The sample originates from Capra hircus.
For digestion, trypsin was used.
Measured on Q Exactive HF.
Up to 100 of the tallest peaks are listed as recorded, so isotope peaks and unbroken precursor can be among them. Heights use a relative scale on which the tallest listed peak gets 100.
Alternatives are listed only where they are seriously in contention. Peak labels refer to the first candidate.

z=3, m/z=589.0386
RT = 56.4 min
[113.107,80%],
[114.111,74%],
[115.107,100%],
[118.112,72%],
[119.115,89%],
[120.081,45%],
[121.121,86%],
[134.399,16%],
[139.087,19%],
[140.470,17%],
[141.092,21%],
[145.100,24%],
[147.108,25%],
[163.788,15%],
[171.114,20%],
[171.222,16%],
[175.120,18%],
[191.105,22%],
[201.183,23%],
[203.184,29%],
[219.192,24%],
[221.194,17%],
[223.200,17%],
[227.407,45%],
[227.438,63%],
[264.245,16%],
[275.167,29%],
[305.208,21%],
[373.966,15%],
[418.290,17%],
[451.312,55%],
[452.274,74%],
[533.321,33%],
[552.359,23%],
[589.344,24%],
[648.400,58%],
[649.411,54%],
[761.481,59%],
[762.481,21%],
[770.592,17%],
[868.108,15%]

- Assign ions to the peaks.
  451.312 is y1, 552.359 is y2, 649.411 is y3, 452.274 is b1, 648.400 is b3, 761.481 is b4, 305.208 is tag ion, 113.107 is tag reporter, 114.111 is tag reporter, 115.107 is tag reporter, 118.112 is tag reporter, 119.115 is tag reporter, 121.121 is tag reporter, 762.481 is b4 13C

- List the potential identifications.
  (+304.21)-FPVLILEPTK(+304.21) (firm)

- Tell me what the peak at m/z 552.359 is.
  Peak at m/z 552.359, assigned y2: the last 2 residues (TK), charge 1+.